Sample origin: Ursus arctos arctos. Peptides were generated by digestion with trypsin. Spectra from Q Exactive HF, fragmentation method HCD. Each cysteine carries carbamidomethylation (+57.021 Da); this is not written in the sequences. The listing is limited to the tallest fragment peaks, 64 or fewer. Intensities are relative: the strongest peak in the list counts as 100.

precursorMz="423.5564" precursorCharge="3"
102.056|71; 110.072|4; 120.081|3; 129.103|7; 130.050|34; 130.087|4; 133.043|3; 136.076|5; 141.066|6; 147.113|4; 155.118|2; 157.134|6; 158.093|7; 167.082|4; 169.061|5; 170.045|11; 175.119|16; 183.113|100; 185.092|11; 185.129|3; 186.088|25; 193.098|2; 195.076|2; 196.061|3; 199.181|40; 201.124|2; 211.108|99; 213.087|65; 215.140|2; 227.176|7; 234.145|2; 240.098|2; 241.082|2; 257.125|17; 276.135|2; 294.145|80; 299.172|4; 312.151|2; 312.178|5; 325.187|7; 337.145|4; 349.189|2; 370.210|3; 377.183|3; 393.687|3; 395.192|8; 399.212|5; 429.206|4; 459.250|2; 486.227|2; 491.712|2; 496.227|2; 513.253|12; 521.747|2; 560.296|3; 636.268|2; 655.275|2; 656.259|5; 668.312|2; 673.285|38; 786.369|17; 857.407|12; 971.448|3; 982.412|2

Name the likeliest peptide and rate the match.
LIANALCNSHR (confident)

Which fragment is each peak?
110.072 H immonium; 133.043 C(cam) immonium; 158.093 y1-NH3; 175.119 y1; 199.181 a2; 227.176 b2; 257.125 int ANA; 299.172 int IAN; 312.178 y2; 337.145 y5++; 370.210 int IANA; 393.687 y6++; 399.212 y3; 429.206 y7++; 486.227 y8++; 496.227 y4-NH3; 513.253 y4; 521.747 y9++; 655.275 y5-H2O; 656.259 y5-NH3; 673.285 y5; 786.369 y6; 857.407 y7; 971.448 y8

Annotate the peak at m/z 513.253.
The peak at m/z 513.253 is y4: the last 4 residues (NSHR), charge 1+.

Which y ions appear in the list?
y1, y2, y3, y4, y5, y6, y7, y8 and y9.